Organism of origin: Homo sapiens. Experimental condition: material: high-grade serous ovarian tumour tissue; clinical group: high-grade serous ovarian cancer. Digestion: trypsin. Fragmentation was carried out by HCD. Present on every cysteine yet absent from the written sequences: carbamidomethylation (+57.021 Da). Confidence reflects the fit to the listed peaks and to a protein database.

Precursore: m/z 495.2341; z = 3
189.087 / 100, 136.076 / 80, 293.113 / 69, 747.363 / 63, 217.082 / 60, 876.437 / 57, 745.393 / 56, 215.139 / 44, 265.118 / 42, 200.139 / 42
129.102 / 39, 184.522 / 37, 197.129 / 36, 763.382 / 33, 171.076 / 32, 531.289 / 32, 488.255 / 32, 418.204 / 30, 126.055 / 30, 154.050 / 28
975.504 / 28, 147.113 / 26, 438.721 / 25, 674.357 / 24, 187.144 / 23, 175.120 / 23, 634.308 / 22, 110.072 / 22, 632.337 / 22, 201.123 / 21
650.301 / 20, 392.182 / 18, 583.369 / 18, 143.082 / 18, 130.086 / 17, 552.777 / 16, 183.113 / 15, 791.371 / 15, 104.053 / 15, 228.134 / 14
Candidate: SQ[Deamidated]YEVMAEQNRK
Reliability: firm
Chemical formula: C61H98N18O23S
Calculated monoisotopic mass: 1482.6773 Da
Error: +2.1 ppm
Bonds covered: 7 of 11
From protein: Keratin, type I cytoskeletal 19 (KRT19, P08727)
Residues: 254-265
Residues the ladder does not order: S1-Q2, E8-R11
Marked peaks: {"y1": 147.113, "y5": 674.357, "y6": 745.393, "y7": 876.437, "y7^2+": 438.721, "y8": 975.504, "y8^2+": 488.255, "y9^2+": 552.777, "y10^2+": 634.308, "b2": 217.082, "y1-18": 129.102, "y1-17": 130.086, "a2": 189.087, "Q[Deamidated]Y-28 internal": 265.118, "Q[Deamidated]Y internal": 293.113, "YEV internal": 392.182, "imm M": 104.053, "imm Y": 136.076}